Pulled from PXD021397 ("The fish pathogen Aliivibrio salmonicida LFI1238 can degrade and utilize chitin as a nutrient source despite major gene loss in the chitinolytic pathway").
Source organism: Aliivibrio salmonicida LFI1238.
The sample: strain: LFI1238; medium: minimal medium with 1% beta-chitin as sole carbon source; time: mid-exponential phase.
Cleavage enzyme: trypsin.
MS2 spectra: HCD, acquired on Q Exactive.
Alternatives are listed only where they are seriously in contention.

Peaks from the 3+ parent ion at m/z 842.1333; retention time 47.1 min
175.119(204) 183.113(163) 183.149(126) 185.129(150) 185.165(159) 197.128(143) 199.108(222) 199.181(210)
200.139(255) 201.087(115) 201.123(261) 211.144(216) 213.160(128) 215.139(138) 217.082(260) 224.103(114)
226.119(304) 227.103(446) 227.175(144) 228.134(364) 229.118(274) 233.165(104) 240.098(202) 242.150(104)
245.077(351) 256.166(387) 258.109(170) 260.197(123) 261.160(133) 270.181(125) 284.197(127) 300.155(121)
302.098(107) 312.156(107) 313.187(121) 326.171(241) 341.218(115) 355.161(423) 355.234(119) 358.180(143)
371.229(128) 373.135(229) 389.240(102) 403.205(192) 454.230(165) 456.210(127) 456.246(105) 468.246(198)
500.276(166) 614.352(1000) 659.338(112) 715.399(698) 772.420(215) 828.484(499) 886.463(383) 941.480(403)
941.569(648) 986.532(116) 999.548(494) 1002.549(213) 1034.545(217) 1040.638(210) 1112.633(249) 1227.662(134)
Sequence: KSELSNINIIDEQVLITPQELK
P(correct): 99%
Molecular formula: C111H190N28O38
Calculated mass: 2523.3796 Da
Precursor error: -0.6 ppm
Backbone bonds with an ion: 13 of 21
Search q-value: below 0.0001
Protein: Phospho-2-dehydro-3-deoxyheptonate aldolase (aroF, B6EGC3)
Organism: Aliivibrio salmonicida
Precursor neutral mass: 2523.378 Da
Order taken from the database: K1-N6, E12-Q13, P18-Q19, L21-K22
Ions assigned: 199.108 (b2-NH3), 260.197 (y2), 341.218 (int(INI)), 355.161 (int(PQE)), 371.229 (y3-H2O), 373.135 (int(DEQ)), 389.240 (y3), 456.210 (int(TPQE)), 456.246 (int(NIID)), 468.246 (int(PQEL)), 500.276 (b9(2+)), 614.352 (y5), 659.338 (b6), 715.399 (y6), 772.420 (b7), 828.484 (y7), 886.463 (b8), 941.569 (y8), 999.548 (b9), 1040.638 (y9), 1112.633 (b10), 1227.662 (b11)